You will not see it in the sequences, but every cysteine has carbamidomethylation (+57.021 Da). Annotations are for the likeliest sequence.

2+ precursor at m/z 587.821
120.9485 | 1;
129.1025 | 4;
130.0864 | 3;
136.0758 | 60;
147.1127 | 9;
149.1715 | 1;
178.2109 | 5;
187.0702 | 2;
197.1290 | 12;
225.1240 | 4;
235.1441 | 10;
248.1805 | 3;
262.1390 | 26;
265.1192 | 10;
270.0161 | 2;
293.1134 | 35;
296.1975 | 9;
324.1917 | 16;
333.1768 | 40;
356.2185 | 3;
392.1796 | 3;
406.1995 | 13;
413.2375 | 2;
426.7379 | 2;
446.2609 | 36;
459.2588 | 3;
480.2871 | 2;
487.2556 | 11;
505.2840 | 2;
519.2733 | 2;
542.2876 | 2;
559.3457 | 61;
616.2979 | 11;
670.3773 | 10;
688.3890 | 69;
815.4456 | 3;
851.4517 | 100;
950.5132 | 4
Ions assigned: 147.1127 (y1 +K) | 262.1390 (y2 +D) | 333.1768 (y3 +A) | 446.2609 (y4 +L) | 559.3457 (y5 +L) | 688.3890 (y6 +E) | 851.4517 (y7 +Y) | 950.5132 (y8 +V) | 225.1240 (b2 +[-17.0265]-QL) | 324.1917 (b3 +V) | 487.2556 (b4 +Y) | 616.2979 (b5 +E) | 129.1025 (y1-H2O) | 130.0864 (y1-NH3) | 670.3773 (y6-H2O) | 197.1290 (a2) | 296.1975 (a3) | 459.2588 (a4) | 187.0702 (int. AD) | 265.1192 (int. YE-CO) | 293.1134 (int. YE) | 356.2185 (int. ELL) | 392.1796 (int. VYE) | 406.1995 (int. YEL) | 413.2375 (int. LLAD) | 136.0758 (imm Y)
Top candidate: [-17.0265]-QLVYELLADK (prob. 99%)
Modified residues: cyclisation to pyroglutamate on the N-terminus; Formula: C55H87N11O17; Monoisotopic mass: 1173.6281 Da; Bond coverage: 8 of 9; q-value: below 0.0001; Measured neutral mass: 1173.627 Da; Order not shown by the fragments: Q1-L2

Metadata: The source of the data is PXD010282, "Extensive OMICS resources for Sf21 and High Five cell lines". Species listed for the study: Spodoptera frugiperda and Trichoplusia ni. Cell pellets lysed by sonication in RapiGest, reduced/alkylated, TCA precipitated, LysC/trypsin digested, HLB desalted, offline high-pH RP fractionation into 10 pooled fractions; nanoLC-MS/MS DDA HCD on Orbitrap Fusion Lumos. Conditions of this sample: strain: High Five; material: cells; extract: tryptic peptides, high pH reversed-phase prefractionated; method: MaxQuant Andromeda peak list, HCD FTMS. Digested with trypsin. Where isotope peaks gave a fragment's charge, it was converted to its singly charged m/z.